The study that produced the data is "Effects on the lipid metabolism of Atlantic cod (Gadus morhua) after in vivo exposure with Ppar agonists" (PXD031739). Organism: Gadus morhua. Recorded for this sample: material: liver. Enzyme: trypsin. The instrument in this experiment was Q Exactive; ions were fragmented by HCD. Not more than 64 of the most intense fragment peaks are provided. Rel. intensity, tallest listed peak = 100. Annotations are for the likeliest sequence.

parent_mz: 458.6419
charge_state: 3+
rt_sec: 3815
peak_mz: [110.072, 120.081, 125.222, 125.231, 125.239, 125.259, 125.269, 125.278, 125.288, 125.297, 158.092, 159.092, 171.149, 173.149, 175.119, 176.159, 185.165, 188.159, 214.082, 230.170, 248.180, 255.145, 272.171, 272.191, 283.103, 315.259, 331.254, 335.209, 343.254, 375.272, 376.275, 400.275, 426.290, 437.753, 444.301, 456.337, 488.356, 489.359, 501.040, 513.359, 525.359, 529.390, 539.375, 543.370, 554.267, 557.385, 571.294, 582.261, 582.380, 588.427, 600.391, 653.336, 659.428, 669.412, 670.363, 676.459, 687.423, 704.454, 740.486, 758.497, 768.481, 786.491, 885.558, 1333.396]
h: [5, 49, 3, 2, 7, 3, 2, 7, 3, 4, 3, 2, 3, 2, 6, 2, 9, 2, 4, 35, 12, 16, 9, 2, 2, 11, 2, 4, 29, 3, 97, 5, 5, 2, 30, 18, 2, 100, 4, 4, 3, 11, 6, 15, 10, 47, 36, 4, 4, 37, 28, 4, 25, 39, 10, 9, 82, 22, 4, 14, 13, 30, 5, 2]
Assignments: 376.275 is y1 +K(+229.16); 489.359 is y2 +I; 588.427 is y3 +V; 343.254 is b1 +(+229.16)-I; 456.337 is b2 +L; 543.370 is b3 +S; 600.391 is b4 +G; 687.423 is b5 +S; 786.491 is b6 +V; 885.558 is b7 +V; 525.359 is b3-H2O; 582.380 is b4-H2O; 669.412 is b5-H2O; 768.481 is b6-H2O; 315.259 is a1; 659.428 is a5; 758.497 is a6; 230.170 is cleaved tag
ID: (+229.16)-ILSGSVVIK(+229.16)
Chance of being right: 99%
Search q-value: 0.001
Precursor neutral mass: 1372.904 Da
Order taken from the database: none